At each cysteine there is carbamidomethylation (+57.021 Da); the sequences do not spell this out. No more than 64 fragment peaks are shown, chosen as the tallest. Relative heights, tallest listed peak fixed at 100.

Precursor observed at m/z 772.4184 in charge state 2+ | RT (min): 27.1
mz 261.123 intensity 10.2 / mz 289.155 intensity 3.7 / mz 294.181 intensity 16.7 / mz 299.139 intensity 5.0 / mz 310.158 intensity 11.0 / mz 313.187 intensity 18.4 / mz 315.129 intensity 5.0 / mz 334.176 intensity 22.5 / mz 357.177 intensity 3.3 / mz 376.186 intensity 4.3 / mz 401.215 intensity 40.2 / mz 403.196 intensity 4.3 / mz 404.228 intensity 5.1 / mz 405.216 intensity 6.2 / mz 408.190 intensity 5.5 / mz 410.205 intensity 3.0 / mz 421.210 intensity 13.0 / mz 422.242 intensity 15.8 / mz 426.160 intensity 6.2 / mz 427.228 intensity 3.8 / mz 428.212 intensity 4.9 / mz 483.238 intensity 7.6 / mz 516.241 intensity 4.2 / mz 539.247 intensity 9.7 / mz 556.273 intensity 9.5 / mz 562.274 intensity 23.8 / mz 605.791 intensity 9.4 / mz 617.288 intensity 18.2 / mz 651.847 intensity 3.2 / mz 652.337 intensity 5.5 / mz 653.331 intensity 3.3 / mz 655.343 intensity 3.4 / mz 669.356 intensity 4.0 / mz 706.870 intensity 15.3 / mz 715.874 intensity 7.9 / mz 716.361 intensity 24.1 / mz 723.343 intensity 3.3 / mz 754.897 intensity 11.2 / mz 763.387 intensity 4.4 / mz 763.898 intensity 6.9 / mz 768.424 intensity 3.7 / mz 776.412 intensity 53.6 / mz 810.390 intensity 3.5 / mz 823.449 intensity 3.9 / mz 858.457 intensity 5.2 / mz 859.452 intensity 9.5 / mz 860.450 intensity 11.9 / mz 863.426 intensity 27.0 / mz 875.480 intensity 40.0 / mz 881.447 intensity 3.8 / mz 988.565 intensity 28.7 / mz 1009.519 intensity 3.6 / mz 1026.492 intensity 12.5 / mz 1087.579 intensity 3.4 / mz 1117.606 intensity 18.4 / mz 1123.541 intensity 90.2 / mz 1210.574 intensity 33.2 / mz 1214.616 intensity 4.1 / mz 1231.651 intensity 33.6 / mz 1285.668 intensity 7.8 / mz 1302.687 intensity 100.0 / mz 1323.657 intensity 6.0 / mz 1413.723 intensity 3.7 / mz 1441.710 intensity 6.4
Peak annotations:
294.18: y2 +FK
422.24: y3 +Q
776.41: y4 +K(bio)
875.48: y5 +V
988.57: y6 +L
1117.61: y7 +E
1231.65: y8 +N
1302.69: y9 +A
651.85: y9++
715.87: y10++ +Q
313.19: b3 +IQA
427.23: b4 +N
556.27: b5 +E
669.36: b6 +L
768.42: b7 +V
404.23: y3-H2O
405.22: y3-NH3
858.46: y5-NH3
1214.62: y8-NH3
1285.67: y9-NH3
1413.72: y10-NH3
706.87: y10-H2O++
410.21: b4-NH3
539.25: b5-NH3
763.90: parent-NH3++
315.13: internal ANE
357.18: internal NEL
428.21: internal ANEL
483.24: internal K(bio)Q
Best match: IQANELVK(bio)QFK
Confidence: 90%
Formula: C70H114N18O19S | Mass error: -0.4 ppm | Cleavages seen: 9 of 10 | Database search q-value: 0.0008 | Order not fixed by the main ion series: F10-K11

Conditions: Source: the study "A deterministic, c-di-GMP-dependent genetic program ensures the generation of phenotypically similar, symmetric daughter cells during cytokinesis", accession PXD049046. The sample under study is from Myxococcus xanthus. Sample conditions: material: cells; treatment: biotin 100 µM and cephalexin 35 µg/ml; time: 4 h; medium: 1% CTT liquid medium; extract: streptavidin enrichment of biotinylated proteins, on-bead tryptic digest. Proteolysis: trypsin. The instrument in this experiment was Orbitrap Exploris 480; ions were fragmented by HCD.